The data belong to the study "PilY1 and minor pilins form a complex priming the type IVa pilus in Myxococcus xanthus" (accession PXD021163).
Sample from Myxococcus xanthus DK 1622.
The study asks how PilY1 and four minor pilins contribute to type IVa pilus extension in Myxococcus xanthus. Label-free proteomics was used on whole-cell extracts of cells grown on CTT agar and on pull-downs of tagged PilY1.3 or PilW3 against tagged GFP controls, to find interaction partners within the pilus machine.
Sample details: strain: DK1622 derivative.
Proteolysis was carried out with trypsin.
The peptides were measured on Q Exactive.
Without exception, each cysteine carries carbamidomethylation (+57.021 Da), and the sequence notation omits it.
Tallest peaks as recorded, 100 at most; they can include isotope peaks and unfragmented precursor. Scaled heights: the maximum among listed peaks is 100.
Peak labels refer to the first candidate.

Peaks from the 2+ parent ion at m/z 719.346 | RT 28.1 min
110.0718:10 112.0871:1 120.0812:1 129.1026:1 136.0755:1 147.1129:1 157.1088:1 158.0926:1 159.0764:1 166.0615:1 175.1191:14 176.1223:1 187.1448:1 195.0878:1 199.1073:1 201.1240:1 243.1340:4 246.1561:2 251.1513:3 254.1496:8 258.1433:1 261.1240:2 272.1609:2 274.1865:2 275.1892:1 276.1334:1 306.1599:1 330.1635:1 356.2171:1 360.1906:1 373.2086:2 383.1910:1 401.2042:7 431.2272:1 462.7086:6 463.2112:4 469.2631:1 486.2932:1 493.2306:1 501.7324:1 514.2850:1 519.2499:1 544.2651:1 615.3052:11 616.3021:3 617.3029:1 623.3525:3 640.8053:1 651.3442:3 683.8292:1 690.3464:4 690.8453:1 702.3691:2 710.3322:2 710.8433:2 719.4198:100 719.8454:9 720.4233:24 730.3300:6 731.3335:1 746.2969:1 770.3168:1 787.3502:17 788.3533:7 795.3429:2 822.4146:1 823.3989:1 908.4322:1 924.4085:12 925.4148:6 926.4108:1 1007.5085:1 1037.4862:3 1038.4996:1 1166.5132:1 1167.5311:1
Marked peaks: 110.0718 imm(H), 112.0871 imm(R-NH3), 157.1088 y1-H2O, 158.0926 y1-NH3, 159.0764 b2, 175.1191 y1, 176.1223 y1 13C, 195.0878 HG internal, 201.1240 SL internal, 243.1340 LE internal, 251.1513 LH internal, 254.1496 b3-H2O, 272.1609 b3, 306.1599 y2, 330.1635 SLE internal, 356.2171 LEL internal, 373.2086 a4, 383.1910 b4-H2O, 401.2042 b4, 462.7086 y8(2+), 463.2112 y8(2+) 13C, 486.2932 a5, 514.2850 b5, 519.2499 y9(2+), 544.2651 y4, 615.3052 y5, 623.3525 a6, 651.3442 b6, 683.8292 y12(2+), 730.3300 y6, 731.3335 y6 13C, 770.3168 y7-NH3, 787.3502 y7, 788.3533 y7 13C, 823.3989 b8, 924.4085 y8, 925.4148 y8 13C, 926.4108 y8 13C2, 1037.4862 y9
Best match: ASLELHGN(deam)ATHMR
ID confidence: 99%
Matched intensity: 45% | Backbone bonds with an ion: 11 of 12 | Protein: Ferritin (MXAN_5416, Q1D1B0) | Protein positions: 87-99 | Taxon: Myxococcus xanthus | Neutral mass: 1436.677 Da